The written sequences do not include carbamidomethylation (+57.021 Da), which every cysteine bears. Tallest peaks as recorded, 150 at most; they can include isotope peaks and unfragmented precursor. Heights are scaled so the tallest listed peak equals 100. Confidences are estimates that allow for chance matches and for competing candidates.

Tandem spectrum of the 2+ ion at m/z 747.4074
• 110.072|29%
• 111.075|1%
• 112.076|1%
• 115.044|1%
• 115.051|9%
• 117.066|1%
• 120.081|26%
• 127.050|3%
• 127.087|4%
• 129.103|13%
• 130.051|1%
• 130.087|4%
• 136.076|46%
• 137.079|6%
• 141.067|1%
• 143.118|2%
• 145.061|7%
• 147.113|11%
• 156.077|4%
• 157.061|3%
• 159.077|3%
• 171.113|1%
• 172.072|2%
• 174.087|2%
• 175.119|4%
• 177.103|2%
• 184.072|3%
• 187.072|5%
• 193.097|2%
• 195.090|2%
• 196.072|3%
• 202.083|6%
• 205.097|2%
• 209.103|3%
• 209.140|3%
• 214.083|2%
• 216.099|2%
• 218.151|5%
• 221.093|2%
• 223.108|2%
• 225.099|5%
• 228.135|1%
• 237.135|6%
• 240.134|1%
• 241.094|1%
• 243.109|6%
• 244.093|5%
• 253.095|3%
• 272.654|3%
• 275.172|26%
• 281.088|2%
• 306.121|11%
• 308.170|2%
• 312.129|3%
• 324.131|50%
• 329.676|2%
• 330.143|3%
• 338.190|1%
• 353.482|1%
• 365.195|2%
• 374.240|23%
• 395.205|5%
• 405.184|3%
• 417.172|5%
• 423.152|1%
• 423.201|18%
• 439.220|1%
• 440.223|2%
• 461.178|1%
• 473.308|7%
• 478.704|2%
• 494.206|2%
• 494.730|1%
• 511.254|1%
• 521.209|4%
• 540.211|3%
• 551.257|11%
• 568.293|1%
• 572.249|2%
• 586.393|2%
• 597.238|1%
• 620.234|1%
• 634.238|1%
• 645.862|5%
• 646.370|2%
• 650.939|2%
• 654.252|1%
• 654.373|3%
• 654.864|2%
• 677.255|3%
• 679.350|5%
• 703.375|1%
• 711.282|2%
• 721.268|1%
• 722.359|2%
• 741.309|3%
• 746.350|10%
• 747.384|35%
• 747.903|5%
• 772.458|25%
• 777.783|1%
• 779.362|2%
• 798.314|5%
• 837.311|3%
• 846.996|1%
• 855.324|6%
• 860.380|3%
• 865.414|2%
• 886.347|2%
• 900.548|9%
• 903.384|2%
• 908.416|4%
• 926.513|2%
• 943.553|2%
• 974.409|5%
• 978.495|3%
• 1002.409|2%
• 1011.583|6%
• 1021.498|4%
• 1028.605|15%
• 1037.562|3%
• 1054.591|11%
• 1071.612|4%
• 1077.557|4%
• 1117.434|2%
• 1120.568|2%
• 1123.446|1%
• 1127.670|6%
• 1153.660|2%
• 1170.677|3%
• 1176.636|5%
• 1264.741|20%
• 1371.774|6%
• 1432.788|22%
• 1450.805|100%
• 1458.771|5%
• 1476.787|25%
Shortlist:
  ADHVQK[+43.0058]GEIVVGAK [probable]
Calculated mass: 1492.7998 Da
Observed mass: 1492.800 Da
Fragment ions: 110.072 is immonium H; 111.075 is immonium H M+1; 129.103 is y1-18; 130.087 is y1-17; 147.113 is y1; 159.077 is a2; 187.072 is b2; 218.151 is y2; 228.135 is VGA internal; 275.172 is y3; 306.121 is b3-18; 324.131 is b3; 365.195 is HVQ internal; 374.240 is y4; 395.205 is a4; 405.184 is b4-18; 423.201 is b4; 473.308 is y5; 511.254 is b9^2+; 551.257 is b5; 586.393 is y6; 645.862 is y12-17^2+; 654.373 is y12^2+; 703.375 is y13-17^2+; 722.359 is b6; 772.458 is y8; 908.416 is b8; 943.553 is y9; 1021.498 is b9; 1054.591 is y10-17; 1071.612 is y10; 1120.568 is b10; 1153.660 is y11-17; 1170.677 is y11

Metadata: Source species: Enterobacter cloacae. Sample conditions: strain: ATCC 23355; material: cell lysate; extract: streptavidin enrichment of click-labelled proteins. For digestion, trypsin was used. Instrument = Q Exactive Plus. The software merged each recognised isotope cluster into one peak at charge 1.